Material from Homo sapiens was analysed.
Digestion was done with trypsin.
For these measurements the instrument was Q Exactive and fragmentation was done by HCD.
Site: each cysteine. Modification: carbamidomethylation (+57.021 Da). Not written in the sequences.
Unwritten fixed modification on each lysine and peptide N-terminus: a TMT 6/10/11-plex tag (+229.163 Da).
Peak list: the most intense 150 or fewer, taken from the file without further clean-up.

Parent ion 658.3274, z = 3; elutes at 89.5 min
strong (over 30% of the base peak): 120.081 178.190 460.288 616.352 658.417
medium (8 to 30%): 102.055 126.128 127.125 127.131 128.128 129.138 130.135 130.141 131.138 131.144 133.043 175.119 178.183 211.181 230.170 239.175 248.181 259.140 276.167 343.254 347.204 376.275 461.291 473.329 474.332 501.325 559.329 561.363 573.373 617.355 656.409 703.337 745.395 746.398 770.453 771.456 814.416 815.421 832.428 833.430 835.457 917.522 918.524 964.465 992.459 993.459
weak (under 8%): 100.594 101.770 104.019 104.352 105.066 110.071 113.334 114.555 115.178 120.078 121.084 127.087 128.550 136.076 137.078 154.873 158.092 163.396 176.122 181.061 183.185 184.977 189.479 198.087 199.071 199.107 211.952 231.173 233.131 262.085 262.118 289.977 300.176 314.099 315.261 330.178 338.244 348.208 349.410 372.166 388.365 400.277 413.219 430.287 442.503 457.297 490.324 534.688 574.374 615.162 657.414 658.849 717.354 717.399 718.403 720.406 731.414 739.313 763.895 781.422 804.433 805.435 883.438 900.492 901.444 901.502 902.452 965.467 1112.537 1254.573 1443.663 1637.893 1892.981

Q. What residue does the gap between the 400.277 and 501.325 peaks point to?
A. The gap amounts to 101.048; the matching residue is threonine (T) at residue mass 101.048.

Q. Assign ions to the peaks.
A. b4 616.35, imm. F 120.08, y4 460.29, y1 175.12, intact tag 230.17, b5 745.40, y3 347.20, b4+i 617.36, y7-64 770.45, imm. C(cam) 133.04, b5+i 746.40, y5 573.37, b6-18 814.42, b6 832.43, b1 343.25, reporter ion 131.14, reporter ion 130.14, reporter ion 126.13, y4+i 461.29, a3 473.33, reporter ion 131.14, y6-64 656.41, y8-64 917.52, reporter ion 127.13, y7-64+i 771.46, y2 276.17, reporter ion 129.14, b7 992.46, y8-64+i 918.52, b6+i 833.43, reporter ion 127.13, a7 964.47, b3 501.33, imm. E 102.06, b6-18+i 815.42, reporter ion 128.13, reporter ion 130.14, y2-17 259.14, b7+i 993.46, a5 717.40, y3-17 330.18, b2 400.28, y5+i 574.37, y6-64+i 657.41, y3+i 348.21, a7+i 965.47, a6 804.43, y1-17 158.09, a6+i 805.44, internal FN 262.12, a1 315.26, a5+i 718.40, y1+i 176.12, intact tag+i 231.17, y6 720.41, internal NM(ox) 262.09, imm. F+i 121.08

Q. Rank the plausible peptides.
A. LGTDESCFNM(ox)ILATR, 0.99

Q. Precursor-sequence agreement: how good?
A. Computed m/z 658.3272, giving +0.3 ppm error.

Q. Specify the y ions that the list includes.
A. y1, y2, y3, y4, y5 and y6.